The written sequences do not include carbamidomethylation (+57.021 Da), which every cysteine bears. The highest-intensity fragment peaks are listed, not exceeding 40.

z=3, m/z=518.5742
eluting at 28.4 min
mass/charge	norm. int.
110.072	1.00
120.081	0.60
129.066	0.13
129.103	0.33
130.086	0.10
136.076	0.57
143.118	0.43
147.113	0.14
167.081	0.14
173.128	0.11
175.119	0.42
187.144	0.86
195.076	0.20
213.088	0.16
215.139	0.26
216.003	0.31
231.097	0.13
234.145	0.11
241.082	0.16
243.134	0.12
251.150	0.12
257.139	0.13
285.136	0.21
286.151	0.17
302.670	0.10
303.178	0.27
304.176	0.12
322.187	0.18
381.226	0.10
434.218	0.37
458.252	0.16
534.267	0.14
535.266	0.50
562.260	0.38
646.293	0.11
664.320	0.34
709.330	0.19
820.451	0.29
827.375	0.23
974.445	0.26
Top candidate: EEALHFYETMQR
Est. probability: 0.99
Mods: none
Molecular formula: C68H100N18O22S
Calculated mass: 1552.6980 Da
Error: +1.8 ppm
Matched intensity: 56%
Bonds covered: 6 of 11
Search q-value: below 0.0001
Organism: Echinococcus multilocularis
Neutral mass: 1552.701 Da
Peak labels:
110.07: imm(H)
120.08: imm(F)
136.08: imm(Y)
175.12: y1
231.10: a2
241.08: b2-18
251.15: internal LH
257.14: internal HF-28
285.14: internal HF
286.15: y2-17
303.18: y2
322.19: internal ALH
434.22: y3
535.27: y4
562.26: b5-18
646.29: y5-18
709.33: b6-18
827.38: y6
974.45: y7

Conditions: organism=Echinococcus multilocularis. The sample: material: metacestode vesicle tissue; method: nanoLC C18, Q Exactive, data-dependent label-free. The proteins had been digested by trypsin. For these spectra the fragmentation method was HCD.